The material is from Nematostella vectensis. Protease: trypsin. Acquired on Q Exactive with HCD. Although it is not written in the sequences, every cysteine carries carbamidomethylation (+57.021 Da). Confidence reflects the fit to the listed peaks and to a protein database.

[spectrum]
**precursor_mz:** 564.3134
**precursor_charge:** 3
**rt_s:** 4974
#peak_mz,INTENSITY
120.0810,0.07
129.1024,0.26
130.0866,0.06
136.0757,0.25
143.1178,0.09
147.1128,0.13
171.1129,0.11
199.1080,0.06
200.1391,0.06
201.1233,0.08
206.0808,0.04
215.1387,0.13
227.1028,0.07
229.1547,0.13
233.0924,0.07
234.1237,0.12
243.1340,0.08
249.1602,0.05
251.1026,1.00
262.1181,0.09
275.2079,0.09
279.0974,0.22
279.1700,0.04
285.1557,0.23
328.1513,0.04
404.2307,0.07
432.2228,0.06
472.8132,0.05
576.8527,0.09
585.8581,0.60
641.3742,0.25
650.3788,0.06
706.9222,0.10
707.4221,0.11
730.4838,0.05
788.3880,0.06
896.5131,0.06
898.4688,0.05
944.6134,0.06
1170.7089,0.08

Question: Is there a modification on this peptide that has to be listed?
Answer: No, there is none to report.

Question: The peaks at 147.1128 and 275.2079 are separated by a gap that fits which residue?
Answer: A difference of 128.0951 is observed; it matches lysine (K), residue mass 128.0950.

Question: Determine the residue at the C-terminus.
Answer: Lysine, i.e. K.

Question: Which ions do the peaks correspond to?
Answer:
| m/z | ion |
|---|---|
| 147.1128 | y1+ +K |
| 275.2079 | y2+ +K |
| 730.4838 | y6+ |
| 944.6134 | y8+ +TI |
| 472.8132 | y8++ |
| 1170.7089 | y10+ +PE |
| 585.8581 | y10++ |
| 650.3788 | y11++ +E |
| 706.9222 | y12++ +L |
| 279.0974 | b2+ +DY |
| 129.1024 | y1-H2O+ |
| 130.0866 | y1-NH3+ |
| 576.8527 | y10-H2O++ |
| 641.3742 | y11-H2O++ |
| 251.1026 | a2+ |
| 199.1080 | int. EP-CO |
| 215.1387 | int. TI |
| 227.1028 | int. EP |
| 243.1340 | int. LE |
| 328.1513 | int. PET |
| 136.0757 | Imm-Y |
| 707.4221 | y12++ iso1 |

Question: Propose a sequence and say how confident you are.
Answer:
1. DYLEPETIKDLVKK [99%]

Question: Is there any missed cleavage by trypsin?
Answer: Yes; the enzyme missed 2, after K9 and K13.

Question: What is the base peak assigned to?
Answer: For m/z 251.1026, the assignment is a2+: the first 2 residues (DY), charge 1+, minus CO.

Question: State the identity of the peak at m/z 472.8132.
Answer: m/z 472.8132, ion y8++, the last 8 residues (TIKDLVKK), charge 2+.

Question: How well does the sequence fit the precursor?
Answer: The deviation from the calculated m/z of 564.3136 is -0.3 ppm.